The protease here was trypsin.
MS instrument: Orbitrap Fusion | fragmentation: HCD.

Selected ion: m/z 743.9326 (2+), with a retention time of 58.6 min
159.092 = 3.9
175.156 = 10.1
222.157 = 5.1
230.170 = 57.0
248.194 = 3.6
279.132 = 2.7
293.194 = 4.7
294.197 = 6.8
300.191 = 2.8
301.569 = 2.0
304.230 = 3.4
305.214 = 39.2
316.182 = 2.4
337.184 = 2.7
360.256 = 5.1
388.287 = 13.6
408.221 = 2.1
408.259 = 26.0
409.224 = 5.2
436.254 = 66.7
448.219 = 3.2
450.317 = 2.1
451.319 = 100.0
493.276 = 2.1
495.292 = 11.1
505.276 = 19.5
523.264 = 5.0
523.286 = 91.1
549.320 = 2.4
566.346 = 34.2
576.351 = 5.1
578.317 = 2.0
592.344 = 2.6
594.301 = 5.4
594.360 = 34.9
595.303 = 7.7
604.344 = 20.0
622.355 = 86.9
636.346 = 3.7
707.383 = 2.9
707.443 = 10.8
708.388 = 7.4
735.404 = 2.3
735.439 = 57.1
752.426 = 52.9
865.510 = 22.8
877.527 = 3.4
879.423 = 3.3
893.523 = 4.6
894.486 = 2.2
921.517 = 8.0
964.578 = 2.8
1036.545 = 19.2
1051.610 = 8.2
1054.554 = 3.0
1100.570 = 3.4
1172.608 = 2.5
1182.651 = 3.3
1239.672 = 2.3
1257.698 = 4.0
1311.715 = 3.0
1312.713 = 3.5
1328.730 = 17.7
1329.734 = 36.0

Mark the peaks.
451.319	y1
566.346	y2
752.426	y3
865.510	y4
964.578	y5
1051.610	y6
436.254	b1
523.286	b2
622.355	b3
735.439	b4
921.517	b5
1036.545	b6
549.320	y2-NH3
735.404	y3-NH3
505.276	b2-H2O
604.344	b3-H2O
408.259	a1
495.292	a2
594.360	a3
707.443	a4
893.523	a5
300.191	internal-SVI
159.092	immonium W
305.214	cleaved tag

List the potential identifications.
[TMTpro]-MSVIWDK[TMTpro]
How sure: 99%
Other possibilities: -